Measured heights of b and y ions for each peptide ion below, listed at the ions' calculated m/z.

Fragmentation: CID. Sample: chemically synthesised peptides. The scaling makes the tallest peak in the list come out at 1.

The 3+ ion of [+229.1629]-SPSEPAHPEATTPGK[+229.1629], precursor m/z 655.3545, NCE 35
(317.202; 0.03) <b1> | (376.276; 0.05) <y1> | (402.245; 0.01) <y6 2+> | (433.297; 0.04) <y2>
(468.243; 0.48) <b7 2+> | (501.287; 0.03) <b3> | (515.293; 0.24) <y8 2+> | (516.769; 0.04) <b8 2+>
(530.350; 1.00) <y3> | (581.291; 0.23) <b9 2+> | (583.822; 0.05) <y9 2+> | (616.809; 0.35) <b10 2+>
(619.341; 0.04) <y10 2+> | (630.330; 0.25) <b4> | (631.398; 0.25) <y4> | (667.333; 0.17) <b11 2+>
(717.857; 0.14) <b12 2+> | (727.382; 0.01) <b5> | (732.445; 0.17) <y5> | (794.894; 0.03) <b14 2+>
(798.419; 0.28) <b6> | (803.482; 0.13) <y6> | (824.431; 0.09) <y14 2+> | (932.525; 0.04) <y7>
(935.478; 0.42) <b7> | (1029.578; 0.35) <y8> | (1032.531; 0.01) <b8>

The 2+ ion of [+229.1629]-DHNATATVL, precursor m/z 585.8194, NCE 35
(334.172; 0.07) <b4 2+> | (384.696; 0.11) <b5 2+> | (420.214; 0.26) <b6 2+> | (470.738; 1.00) <b7 2+>
(520.272; 0.37) <b8 2+> | (667.336; 0.11) <b4> | (768.384; 0.11) <b5> | (839.421; 0.19) <b6>
(940.469; 0.07) <b7>

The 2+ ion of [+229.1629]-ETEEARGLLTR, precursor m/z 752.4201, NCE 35
(358.232; 0.02) <y6 2+> | (359.213; 0.14) <b1> | (393.751; 0.05) <y7 2+> | (458.272; 0.05) <y8 2+>
(460.260; 0.02) <b2> | (473.246; 0.02) <b6 2+> | (502.335; 0.05) <y4> | (558.298; 0.02) <b8 2+>
(559.356; 0.33) <y5> | (573.317; 1.00) <y10 2+> | (589.303; 0.28) <b3> | (614.840; 0.05) <b9 2+>
(665.364; 0.49) <b10 2+> | (715.457; 0.14) <y6> | (718.346; 0.67) <b4> | (786.494; 0.28) <y7>
(789.383; 0.05) <b5> | (915.537; 0.14) <y8> | (945.484; 0.21) <b6> | (1115.589; 0.02) <b8>
(1145.627; 0.12) <y10> | (1228.673; 0.05) <b9> | (1329.721; 0.28) <b10>

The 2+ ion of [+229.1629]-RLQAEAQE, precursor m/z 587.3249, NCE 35
(276.119; 0.04) <y2> | (349.729; 0.04) <b4 2+> | (386.271; 0.04) <b1> | (414.250; 0.30) <b5 2+>
(449.769; 0.15) <b6 2+> | (476.199; 0.02) <y4> | (499.355; 0.26) <b2> | (513.798; 1.00) <b7 2+>
(627.414; 0.04) <b3> | (698.451; 0.03) <b4> | (788.378; 0.01) <y7> | (827.494; 0.11) <b5>
(898.531; 0.11) <b6> | (1026.589; 0.02) <b7>

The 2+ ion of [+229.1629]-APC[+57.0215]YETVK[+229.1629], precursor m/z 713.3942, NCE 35
(301.207; 0.41) <b1> | (376.276; 0.28) <y1> | (398.260; 0.01) <b2> | (475.344; 0.11) <y2>
(558.291; 0.05) <b3> | (563.294; 0.24) <y7 2+> | (576.392; 0.21) <y3> | (705.434; 0.09) <y4>
(721.354; 0.02) <b4> | (850.397; 0.13) <b5> | (868.498; 0.13) <y5> | (951.444; 0.07) <b6>
(1028.528; 0.04) <y6> | (1050.513; 0.10) <b7> | (1125.581; 1.00) <y7>

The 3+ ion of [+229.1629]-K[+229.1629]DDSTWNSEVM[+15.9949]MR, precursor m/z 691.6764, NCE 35
(351.731; 0.29) <b2 2+> | (409.245; 1.00) <b3 2+> | (503.284; 0.07) <b5 2+> | (596.324; 0.14) <b6 2+>
(653.346; 0.21) <b7 2+> | (761.383; 0.29) <b9 2+> | (810.917; 0.14) <b10 2+> | (882.381; 0.07) <y7>
(884.435; 0.07) <b11 2+> | (1256.540; 0.14) <y10>

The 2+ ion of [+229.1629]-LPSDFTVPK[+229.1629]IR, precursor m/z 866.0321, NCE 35
(343.254; 0.31) <b1> | (545.353; 0.10) <y7 2+> | (642.366; 0.45) <b4> | (646.382; 0.01) <y9 2+>
(694.909; 0.33) <y10 2+> | (722.434; 0.01) <b9 2+> | (742.514; 0.20) <y4> | (778.976; 0.04) <b10 2+>
(789.434; 0.04) <b5> | (841.582; 0.04) <y5> | (890.482; 0.02) <b6> | (942.630; 0.05) <y6>
(989.551; 0.07) <b7> | (1089.698; 0.54) <y7> | (1204.725; 0.02) <y8> | (1291.757; 0.02) <y9>
(1388.810; 1.00) <y10> | (1556.945; 0.05) <b10>

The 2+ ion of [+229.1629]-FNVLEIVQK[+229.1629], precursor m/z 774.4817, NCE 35
(358.747; 0.02) <y4 2+> | (376.276; 0.77) <y1> | (377.239; 0.34) <b1> | (491.282; 0.63) <b2>
(504.334; 0.47) <y2> | (529.345; 0.05) <y7 2+> | (586.366; 0.04) <y8 2+> | (590.350; 0.79) <b3>
(603.403; 0.79) <y3> | (703.434; 0.71) <b4> | (716.487; 0.72) <y4> | (832.477; 0.90) <b5>
(845.529; 0.74) <y5> | (945.561; 0.65) <b6> | (958.613; 1.00) <y6> | (1044.629; 0.51) <b7>
(1057.682; 0.27) <y7> | (1171.725; 0.37) <y8> | (1172.688; 0.56) <b8>

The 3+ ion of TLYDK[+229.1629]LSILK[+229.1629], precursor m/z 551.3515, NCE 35
(215.139; 0.03) <b2> | (301.726; 0.02) <y3 2+> | (345.242; 0.02) <y4 2+> | (376.276; 0.53) <y1>
(378.202; 0.03) <b3> | (425.747; 0.12) <b5 2+> | (482.289; 0.43) <b6 2+> | (489.360; 1.00) <y2>
(493.229; 0.05) <b4> | (525.805; 0.28) <b7 2+> | (580.413; 0.05) <y6 2+> | (582.347; 0.32) <b8 2+>
(602.444; 0.34) <y3> | (637.926; 0.09) <y7 2+> | (638.889; 0.38) <b9 2+> | (689.476; 0.38) <y4>
(719.458; 0.15) <y8 2+> | (802.560; 0.03) <y5> | (850.487; 0.02) <b5>

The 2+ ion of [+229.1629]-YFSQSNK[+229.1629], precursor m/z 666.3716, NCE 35
(376.276; 0.43) <y1> | (393.234; 0.61) <b1> | (490.319; 0.25) <y2> | (540.302; 0.45) <b2>
(577.351; 0.50) <y3> | (627.334; 0.31) <b3> | (705.409; 0.23) <y4> | (755.393; 0.25) <b4>
(792.441; 0.77) <y5> | (842.425; 0.17) <b5> | (939.510; 1.00) <y6> | (956.468; 0.20) <b6>